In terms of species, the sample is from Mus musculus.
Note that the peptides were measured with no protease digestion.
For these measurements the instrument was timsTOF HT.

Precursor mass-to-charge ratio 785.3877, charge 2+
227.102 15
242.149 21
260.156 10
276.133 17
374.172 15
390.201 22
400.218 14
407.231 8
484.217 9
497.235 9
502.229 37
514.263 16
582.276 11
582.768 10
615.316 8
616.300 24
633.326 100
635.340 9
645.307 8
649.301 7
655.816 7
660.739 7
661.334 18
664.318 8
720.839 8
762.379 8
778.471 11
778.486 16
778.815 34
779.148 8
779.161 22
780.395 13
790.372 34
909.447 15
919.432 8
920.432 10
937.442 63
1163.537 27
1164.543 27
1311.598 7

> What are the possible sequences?
GKDVNFEFPEFQL (confidence 99%)

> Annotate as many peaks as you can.
y2 260.16 | y3 407.23 | y5 633.33 | y6 780.40 | y7 909.45 | b4 400.22 | b5 514.26 | b6 661.33 | b7 790.37 | b8 937.44 | b10 1163.54 | b10^2 582.28 | b11^2 655.82 | y2-H2O 242.15 | y3-NH3 390.20 | y5-H2O 615.32 | y5-NH3 616.30 | y6-H2O 762.38 | b5-NH3 497.24 | b8-H2O 919.43 | b8-NH3 920.43 | internal PE 227.10 | internal FQ 276.13 | internal EFP 374.17 | internal PEFQ 502.23 | b10 13C 1164.54

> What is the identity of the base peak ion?
That peak, m/z 633.326, is y5: the last 5 residues (PEFQL), charge 1+.

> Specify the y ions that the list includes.
y2, y3, y5, y6 and y7.